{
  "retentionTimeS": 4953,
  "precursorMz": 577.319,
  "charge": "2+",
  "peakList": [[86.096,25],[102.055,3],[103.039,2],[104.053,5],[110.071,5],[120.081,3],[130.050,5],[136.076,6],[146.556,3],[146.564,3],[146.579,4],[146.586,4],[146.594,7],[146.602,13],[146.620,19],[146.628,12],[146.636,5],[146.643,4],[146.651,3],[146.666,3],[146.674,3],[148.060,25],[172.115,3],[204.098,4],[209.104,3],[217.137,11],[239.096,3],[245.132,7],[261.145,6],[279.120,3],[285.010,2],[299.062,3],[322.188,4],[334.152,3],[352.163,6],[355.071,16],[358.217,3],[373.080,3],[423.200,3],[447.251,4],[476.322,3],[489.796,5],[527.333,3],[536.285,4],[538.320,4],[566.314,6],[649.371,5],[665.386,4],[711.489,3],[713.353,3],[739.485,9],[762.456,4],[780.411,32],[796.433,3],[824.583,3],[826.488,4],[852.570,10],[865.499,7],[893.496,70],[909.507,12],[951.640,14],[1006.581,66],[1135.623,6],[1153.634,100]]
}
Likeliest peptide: MLLAHVDLIE
Certainty: firm, 99%
Monoisotopic mass: 1152.6213 Da; Intensity explained: 66%; Protein match: DNA-directed RNA polymerases I, II, and III subunit RPABC5 (POLR2L, P62875); Organism: Homo sapiens; Order not shown by the fragments: M1-L2, A4-H5
Explained peaks: {"y1 +E": 148.060, "y2 +I": 261.145, "y8": 909.507, "b2 +ML": 245.132, "b3 +L": 358.217, "b5 +AH": 566.314, "b6 +V": 665.386, "b7 +D": 780.411, "b8 +L": 893.496, "b8^2": 447.251, "b9 +I": 1006.581, "y1-18": 130.050, "a2": 217.137, "a5": 538.320, "a8": 865.499, "p": 1153.634, "int(AH)": 209.104, "int(LAH)": 322.188, "int(HVD)": 352.163, "int(AHVD)": 423.200, "imm L/I": 86.096, "imm E": 102.055, "imm M": 104.053, "imm H": 110.071}
Probable second peptide in the scan: GVLTRLVLVNA/2 at m/z 577.87, with y2 204.098, b5 527.333, b7 739.485, b8 852.570, b9 951.640

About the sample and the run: The sample was prepared from Homo sapiens. The study characterises the HLA class I immunopeptidome of an Ewing sarcoma cell line expressing HLA-A*02:01 to find presented epitopes of the tumour-associated antigen LOXHD1. Cells were analysed before and after interferon gamma exposure, and the eluted peptides were fractionated into pools before LC-MS. Conditions of this sample: run type: fraction series; strain: SK-N-MC expressing HLA-A*02:01; material: cells; health: Ewing sarcoma; treatment: untreated; extract: HLA class I peptides (bb7.2 immunoprecipitation); fraction: 1. Take into account that no protease digestion was applied to these peptides. MS used: Orbitrap Fusion.